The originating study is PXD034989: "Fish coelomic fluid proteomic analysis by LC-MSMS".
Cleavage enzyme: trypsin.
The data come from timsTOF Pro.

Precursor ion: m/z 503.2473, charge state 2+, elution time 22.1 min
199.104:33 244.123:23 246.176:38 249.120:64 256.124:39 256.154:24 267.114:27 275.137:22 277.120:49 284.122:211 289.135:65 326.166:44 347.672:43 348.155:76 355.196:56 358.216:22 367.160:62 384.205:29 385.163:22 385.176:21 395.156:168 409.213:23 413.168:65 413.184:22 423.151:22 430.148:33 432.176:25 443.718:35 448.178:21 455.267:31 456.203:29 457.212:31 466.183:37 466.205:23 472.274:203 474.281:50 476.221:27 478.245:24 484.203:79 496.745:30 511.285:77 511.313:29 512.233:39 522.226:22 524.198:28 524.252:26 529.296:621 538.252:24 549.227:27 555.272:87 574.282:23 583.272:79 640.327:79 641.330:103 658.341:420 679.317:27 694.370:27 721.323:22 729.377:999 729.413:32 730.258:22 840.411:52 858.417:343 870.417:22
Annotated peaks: 246.176 -> y2, 249.120 -> a2, 277.120 -> b2, 284.122 -> internal EGP, 348.155 -> b3, 413.168 -> internal EGPE, 472.274 -> y4, 511.285 -> y5-H2O, 529.296 -> y5, 640.327 -> y6-H2O, 658.341 -> y6, 729.377 -> y7, 840.411 -> y8-H2O, 858.417 -> y8
Ranking:
#1 FEAEGPEVK - 99%
Mods: none
Chemical formula: C45H68N10O16
Theoretical neutral mass: 1004.4815 Da
Error: -1.4 ppm
Matched intensity: 64%
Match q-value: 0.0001
Observed mass: 1004.480 Da
Stretches of unproven order: P6-E7, V8-K9